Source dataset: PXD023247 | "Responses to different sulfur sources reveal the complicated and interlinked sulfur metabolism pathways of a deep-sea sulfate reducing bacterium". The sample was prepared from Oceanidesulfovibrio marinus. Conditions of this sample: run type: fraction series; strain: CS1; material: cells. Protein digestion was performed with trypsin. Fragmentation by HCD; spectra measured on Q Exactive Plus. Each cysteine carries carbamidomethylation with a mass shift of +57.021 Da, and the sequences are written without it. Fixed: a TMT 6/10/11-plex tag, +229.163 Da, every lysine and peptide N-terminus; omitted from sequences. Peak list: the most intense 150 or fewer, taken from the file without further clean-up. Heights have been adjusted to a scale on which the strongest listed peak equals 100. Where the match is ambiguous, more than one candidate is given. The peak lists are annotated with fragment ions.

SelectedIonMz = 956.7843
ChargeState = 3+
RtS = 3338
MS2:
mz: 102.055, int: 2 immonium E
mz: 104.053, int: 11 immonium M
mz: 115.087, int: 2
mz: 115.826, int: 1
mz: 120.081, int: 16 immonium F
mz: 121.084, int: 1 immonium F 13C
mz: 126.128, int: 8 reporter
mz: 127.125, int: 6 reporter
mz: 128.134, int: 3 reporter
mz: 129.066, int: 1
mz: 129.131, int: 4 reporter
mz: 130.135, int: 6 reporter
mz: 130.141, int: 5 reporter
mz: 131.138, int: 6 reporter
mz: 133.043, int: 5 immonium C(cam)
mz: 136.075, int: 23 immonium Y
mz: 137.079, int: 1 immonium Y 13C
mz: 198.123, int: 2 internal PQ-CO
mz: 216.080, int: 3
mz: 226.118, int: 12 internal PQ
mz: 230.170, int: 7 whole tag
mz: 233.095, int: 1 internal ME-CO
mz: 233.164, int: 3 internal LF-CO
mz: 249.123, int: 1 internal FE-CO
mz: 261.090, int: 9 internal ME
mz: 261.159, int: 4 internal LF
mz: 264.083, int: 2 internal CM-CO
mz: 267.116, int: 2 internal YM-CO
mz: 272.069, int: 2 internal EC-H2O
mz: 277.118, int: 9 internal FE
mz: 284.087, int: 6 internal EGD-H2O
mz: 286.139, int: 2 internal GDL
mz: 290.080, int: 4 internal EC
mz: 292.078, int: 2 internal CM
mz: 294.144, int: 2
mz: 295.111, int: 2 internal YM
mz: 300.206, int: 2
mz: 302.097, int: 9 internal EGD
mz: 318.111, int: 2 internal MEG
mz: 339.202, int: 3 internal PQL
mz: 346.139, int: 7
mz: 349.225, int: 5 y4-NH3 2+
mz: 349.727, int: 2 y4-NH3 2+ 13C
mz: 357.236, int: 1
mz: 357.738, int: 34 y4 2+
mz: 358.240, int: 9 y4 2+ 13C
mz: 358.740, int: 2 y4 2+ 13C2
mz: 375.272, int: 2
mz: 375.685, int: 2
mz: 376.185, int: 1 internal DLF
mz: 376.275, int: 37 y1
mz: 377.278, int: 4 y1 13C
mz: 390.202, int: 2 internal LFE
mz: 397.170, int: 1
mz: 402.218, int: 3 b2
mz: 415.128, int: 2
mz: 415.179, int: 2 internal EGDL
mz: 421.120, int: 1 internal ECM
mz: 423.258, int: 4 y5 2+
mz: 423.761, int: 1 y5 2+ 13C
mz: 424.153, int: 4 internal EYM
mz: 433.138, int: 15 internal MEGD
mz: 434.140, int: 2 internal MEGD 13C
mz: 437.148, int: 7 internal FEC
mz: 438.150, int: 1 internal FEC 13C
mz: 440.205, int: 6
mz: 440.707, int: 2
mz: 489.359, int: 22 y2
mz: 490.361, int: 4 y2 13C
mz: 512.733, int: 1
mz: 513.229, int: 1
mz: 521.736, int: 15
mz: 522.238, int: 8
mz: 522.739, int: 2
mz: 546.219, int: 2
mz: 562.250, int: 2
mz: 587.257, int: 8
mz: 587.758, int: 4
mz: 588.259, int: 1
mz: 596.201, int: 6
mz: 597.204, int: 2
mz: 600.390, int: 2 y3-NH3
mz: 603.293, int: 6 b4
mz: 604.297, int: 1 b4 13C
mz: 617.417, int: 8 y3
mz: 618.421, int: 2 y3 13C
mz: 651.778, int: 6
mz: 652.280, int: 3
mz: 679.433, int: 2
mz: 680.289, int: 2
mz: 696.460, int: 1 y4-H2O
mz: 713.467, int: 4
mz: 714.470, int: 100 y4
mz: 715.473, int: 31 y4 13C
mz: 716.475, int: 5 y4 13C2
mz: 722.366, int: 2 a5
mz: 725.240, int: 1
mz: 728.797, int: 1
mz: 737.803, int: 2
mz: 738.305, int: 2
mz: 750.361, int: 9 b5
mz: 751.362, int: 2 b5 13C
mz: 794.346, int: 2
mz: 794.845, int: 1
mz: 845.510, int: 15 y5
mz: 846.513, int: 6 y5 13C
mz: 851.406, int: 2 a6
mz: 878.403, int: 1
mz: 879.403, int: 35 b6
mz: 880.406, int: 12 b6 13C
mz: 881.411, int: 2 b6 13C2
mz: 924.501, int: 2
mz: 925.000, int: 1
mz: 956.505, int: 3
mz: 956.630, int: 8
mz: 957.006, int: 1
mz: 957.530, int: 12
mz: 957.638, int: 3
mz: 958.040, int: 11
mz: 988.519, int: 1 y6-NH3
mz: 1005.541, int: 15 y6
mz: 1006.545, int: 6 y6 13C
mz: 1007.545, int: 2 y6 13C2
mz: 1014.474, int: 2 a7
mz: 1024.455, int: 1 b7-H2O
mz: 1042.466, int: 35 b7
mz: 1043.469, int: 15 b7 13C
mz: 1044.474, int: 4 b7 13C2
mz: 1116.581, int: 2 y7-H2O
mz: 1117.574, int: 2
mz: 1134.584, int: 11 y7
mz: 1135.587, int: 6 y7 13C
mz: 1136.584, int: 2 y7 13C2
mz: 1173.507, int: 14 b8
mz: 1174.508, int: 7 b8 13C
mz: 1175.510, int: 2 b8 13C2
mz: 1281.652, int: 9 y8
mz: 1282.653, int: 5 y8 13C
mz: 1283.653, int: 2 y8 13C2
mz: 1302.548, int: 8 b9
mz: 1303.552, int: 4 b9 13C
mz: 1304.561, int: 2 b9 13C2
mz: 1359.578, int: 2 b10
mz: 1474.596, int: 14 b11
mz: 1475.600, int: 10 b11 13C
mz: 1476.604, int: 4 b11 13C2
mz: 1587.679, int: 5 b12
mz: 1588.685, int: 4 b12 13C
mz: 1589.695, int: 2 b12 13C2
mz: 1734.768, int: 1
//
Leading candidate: GDSNFEYMEGDLFECMPQLK (confident, 99%)
Elemental formula: C120[13C]8H192N26[15N]2O40S3 | Mass error: +3.1 ppm | Share of listed intensity explained: 83% | Bonds covered: 17 of 19 | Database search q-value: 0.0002 | Protein: Class I SAM-dependent methyltransferase (DQK91_05480, A0A6P1ZP06) | Species: Oceanidesulfovibrio marinus | Neutral mass: 2867.331 Da